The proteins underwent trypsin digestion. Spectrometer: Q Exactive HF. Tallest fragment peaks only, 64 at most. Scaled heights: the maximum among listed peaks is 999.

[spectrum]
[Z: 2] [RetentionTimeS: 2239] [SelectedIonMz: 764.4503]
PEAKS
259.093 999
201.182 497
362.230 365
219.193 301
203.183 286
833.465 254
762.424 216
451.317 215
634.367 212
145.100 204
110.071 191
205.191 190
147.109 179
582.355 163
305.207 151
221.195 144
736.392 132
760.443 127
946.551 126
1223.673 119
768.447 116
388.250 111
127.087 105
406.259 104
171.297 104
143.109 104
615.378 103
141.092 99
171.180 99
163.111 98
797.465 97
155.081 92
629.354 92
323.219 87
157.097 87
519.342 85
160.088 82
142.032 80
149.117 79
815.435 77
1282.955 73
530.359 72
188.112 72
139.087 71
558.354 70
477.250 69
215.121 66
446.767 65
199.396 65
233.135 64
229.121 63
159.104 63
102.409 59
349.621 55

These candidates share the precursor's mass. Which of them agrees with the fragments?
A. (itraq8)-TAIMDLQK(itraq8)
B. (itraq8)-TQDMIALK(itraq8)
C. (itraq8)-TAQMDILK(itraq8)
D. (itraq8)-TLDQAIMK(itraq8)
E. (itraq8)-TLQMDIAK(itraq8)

It's D: (itraq8)-TLDQAIMK(itraq8).

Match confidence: almost certain
Ion assignments:
m/z 833.465: b5
m/z 762.424: b4
m/z 451.317: y1
m/z 634.367: b3
m/z 582.355: y2
m/z 946.551: b6
m/z 406.259: b1
m/z 519.342: b2